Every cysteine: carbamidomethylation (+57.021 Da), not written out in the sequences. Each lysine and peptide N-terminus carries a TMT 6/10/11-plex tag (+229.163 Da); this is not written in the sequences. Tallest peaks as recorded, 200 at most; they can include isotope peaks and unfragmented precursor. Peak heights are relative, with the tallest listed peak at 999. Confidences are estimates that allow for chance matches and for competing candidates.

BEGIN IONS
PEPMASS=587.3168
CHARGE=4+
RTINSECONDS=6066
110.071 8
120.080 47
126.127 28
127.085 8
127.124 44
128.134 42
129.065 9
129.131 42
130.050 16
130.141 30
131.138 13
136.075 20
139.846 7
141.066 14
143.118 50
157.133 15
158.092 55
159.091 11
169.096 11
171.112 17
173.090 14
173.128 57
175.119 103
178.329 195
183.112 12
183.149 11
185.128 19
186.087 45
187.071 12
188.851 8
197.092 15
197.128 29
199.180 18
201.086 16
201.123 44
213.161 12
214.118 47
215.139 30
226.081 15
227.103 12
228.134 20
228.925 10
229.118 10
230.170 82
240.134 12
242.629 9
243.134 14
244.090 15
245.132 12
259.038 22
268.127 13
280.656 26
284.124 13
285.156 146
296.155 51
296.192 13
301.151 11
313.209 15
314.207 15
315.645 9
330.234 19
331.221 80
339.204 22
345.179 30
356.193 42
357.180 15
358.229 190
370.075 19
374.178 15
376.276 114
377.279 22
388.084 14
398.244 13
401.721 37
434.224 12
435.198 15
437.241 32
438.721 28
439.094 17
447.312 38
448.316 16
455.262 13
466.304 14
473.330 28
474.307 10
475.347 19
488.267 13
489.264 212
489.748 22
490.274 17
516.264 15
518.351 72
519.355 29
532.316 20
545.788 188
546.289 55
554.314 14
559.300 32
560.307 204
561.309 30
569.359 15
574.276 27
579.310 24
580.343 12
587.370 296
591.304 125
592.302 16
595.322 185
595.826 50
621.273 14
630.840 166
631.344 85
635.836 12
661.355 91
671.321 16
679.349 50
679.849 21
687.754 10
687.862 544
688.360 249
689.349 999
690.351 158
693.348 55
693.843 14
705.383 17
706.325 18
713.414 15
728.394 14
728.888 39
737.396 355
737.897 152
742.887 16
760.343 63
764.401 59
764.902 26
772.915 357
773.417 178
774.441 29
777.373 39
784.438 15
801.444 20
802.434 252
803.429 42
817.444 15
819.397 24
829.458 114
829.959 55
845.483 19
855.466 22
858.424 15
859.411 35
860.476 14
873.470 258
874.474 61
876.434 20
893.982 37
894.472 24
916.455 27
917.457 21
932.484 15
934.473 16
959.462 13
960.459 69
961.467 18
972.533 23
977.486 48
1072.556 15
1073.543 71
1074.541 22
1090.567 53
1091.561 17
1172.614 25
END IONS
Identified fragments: 126.13 tag reporter | 127.12 tag reporter | 128.13 tag reporter | 129.13 tag reporter | 130.14 tag reporter | 131.14 tag reporter | 143.12 int(AV-CO) | 157.13 int(IA-CO) | 158.09 y1-NH3 | 171.11 int(AV) | 173.09 int(AE-CO) | 173.13 int(TV-CO) | 175.12 y1 | 183.11 int(TV-H2O) | 185.13 int(IA) | 186.09 int(NA) | 187.07 int(AD) | 197.13 int(LT-H2O) | 201.09 int(AE) | 201.12 int(TV) | 213.16 int(VL) | 214.12 int(VN) | 215.14 int(LT) | 230.17 tag ion | 243.13 int(EI) | 285.16 int(AVN) | 296.16 y4++ | 313.21 y2-H2O | 314.21 int(VLT) | 330.23 a1 | 331.22 y2 | 356.19 int(AVNA) | 358.23 b1 | 438.72 y7++ | 489.26 b2 | 532.32 a3 | 545.79 y9++ | 546.29 y9++ M+1 | 560.31 b3 | 561.31 b3 M+1 | 574.28 y4-NH3 | 591.30 y4 | 592.30 y4 M+1 | 595.32 y10++ | 595.83 y10++ M+1 | 630.84 y11++ | 631.34 y11++ M+1 | 661.36 a4 | 679.35 y12-NH3++ | 679.85 y12-NH3++ M+1 | 687.86 y12++ | 688.36 y12++ M+1 | 689.35 b4 | 690.35 b4 M+1 | 706.33 y5 | 728.39 y13-H2O++ | 728.89 y13-NH3++ | 737.40 y13++ | 737.90 y13++ M+1 | 760.34 y6-NH3 | 764.40 y14-NH3++ | 764.90 y14-NH3++ M+1 | 772.92 y14++ | 773.42 y14++ M+1 | 774.44 a5 | 777.37 y6 | 802.43 b5 | 829.46 y15++ | 829.96 y15++ M+1 | 855.47 b6-H2O | 858.42 y7-H2O | 859.41 y7-NH3 | 873.47 b6 | 874.47 b6 M+1 | 876.43 y7 | 893.98 y16++ | 960.46 y8-NH3 | 961.47 y8-NH3 M+1 | 972.53 b7 | 977.49 y8 | 1072.56 y9-H2O | 1073.54 y9-NH3 | 1074.54 y9-NH3 M+1 | 1090.57 y9 | 1091.56 y9 M+1 | 1172.61 y10-NH3
Potential peptides:
- QMAEIAVNAVLTVADMERR: 99%
Chemical formula: C96[13C]4H173N28[15N]O31S2
Calculated mass: 2345.2398 Da
Explained intensity: 78%
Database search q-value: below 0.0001
Observed mass: 2345.238 Da

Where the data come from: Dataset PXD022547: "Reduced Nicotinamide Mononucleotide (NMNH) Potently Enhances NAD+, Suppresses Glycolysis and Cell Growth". Sample from Homo sapiens. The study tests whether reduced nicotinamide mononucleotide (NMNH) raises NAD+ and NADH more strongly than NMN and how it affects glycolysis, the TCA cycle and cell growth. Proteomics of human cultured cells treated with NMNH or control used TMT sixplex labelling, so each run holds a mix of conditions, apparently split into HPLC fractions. Sample details: material: cultured cells. The digestion used trypsin. The instrument in this experiment was Orbitrap Fusion Lumos; ions were fragmented by HCD.